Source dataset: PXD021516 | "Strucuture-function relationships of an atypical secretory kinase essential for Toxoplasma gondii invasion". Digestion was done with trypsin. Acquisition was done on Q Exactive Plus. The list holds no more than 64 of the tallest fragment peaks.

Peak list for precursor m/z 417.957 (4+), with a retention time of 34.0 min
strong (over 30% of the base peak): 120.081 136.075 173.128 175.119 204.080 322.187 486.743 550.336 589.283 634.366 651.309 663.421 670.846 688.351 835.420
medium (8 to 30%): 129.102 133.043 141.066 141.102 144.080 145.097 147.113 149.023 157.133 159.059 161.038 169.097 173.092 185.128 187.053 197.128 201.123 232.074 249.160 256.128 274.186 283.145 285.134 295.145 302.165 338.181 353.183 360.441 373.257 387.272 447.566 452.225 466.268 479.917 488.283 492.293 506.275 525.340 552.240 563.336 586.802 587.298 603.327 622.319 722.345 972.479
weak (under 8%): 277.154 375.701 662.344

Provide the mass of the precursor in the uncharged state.
The expression (m/z − 1.00728) × 4 evaluates to 1667.799 Da.

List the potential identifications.
- C[Carbamidomethyl]APPASLHFVHNYR | confident, 99%

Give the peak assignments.
120.081 Imm-F | 133.043 a1 | 136.075 Imm-Y | 141.102 int AP-CO | 169.097 int AP | 173.128 int SL-CO | 175.119 y1 | 201.123 int SL | 204.080 a2 | 232.074 b2 | 256.128 int PAS | 285.134 int HF | 295.145 y4(2+) | 338.181 y2 | 353.183 int PPAS | 447.566 y11(3+) | 452.225 y3 | 466.268 int PPASL | 479.917 y12(3+) | 486.743 y7(2+) | 506.275 int PASLH | 586.802 y9(2+) | 589.283 y4 | 603.327 int PPASLH | 622.319 y10(2+) | 670.846 y11(2+) | 688.351 y5 | 835.420 y6 | 972.479 y7

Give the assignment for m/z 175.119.
The signal at m/z 175.119 is annotated y1: the last residue (R), charge 1+.

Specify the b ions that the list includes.
b2.

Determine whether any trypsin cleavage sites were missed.
No missed cleavages.

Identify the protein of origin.
Dihydropteroate synthase (TGGT1_259550, A0A125YWG2), residues 353 to 366.